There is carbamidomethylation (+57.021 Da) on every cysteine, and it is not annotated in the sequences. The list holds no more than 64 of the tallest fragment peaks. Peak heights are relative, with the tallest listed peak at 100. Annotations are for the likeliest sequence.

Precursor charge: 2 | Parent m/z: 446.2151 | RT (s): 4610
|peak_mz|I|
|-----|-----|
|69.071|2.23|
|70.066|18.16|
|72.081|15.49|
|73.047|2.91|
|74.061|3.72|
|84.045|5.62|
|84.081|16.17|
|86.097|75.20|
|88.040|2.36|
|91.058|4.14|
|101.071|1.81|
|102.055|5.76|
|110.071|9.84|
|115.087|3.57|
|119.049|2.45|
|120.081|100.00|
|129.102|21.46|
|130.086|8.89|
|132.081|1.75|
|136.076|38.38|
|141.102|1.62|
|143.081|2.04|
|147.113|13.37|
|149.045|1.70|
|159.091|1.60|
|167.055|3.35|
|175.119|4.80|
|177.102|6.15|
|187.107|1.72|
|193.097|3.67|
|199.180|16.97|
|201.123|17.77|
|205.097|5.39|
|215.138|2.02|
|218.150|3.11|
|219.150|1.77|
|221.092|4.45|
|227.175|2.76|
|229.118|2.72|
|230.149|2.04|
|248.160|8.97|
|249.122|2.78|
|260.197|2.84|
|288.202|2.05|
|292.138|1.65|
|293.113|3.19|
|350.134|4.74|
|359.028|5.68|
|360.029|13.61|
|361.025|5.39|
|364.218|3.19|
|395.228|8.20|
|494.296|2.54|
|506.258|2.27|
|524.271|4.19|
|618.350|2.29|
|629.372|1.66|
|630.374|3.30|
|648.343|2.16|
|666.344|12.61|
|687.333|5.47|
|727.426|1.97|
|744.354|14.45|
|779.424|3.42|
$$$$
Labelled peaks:
ion	m/z
y1 +K	147.113
y2 +T	248.160
y3 +F	395.228
y4 +Q(+0.98)	524.271
y5 +Y	687.333
y6 +G	744.354
b2 +FG	205.097
y1-H2O	129.102
y1-NH3	130.086
y2-H2O	230.149
y4-H2O	506.258
a2	177.102
internal GYQ(+0.98)	350.134
immonium T	74.061
immonium K-NH3	84.081
immonium F	120.081
immonium Y	136.076
Ranking:
1) FGYQ(+0.98)FTK (99%)
Mods: deamidation on Q4 | Elemental formula: C44H58N8O12 | Calculated monoisotopic mass: 890.4174 Da | Error: -2.0 ppm | Matched intensity: 47% | Cleavages seen: 6 of 6 | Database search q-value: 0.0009 | Protein: Tropomodulin-2 (Tmod2, Q9JKK7) | Species: Mus musculus | Precursor neutral mass: 890.416 Da

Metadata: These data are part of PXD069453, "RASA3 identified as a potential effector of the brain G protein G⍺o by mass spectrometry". Sample organism: Mus musculus. Sample conditions: material: whole brain lysate immunoprecipitate; treatment: control IgG IP; extract: gel plug in-gel tryptic digest. Digested with trypsin. Instrument used: Q Exactive Plus.